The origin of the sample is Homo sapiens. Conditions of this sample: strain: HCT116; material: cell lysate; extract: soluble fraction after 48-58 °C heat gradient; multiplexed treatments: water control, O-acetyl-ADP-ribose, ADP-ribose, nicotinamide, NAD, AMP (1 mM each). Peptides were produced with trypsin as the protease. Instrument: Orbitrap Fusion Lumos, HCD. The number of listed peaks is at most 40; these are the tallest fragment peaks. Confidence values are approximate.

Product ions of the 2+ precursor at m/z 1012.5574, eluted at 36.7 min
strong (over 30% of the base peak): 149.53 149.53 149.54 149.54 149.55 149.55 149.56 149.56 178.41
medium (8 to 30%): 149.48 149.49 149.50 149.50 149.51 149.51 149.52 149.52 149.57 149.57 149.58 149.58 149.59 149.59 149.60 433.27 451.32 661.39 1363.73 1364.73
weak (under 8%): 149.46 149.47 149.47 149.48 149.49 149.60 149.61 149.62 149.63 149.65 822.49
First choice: [+304.2071]-QIDPEVTDEEIK[+304.2071] (toss-up, 45%); else something unlisted (toss-up, 55%)
Neutral mass: 2023.100 Da
Labelled peaks: {"451.32": "y1", "822.49": "y4", "1363.73": "y9", "433.27": "b1", "661.39": "b3"}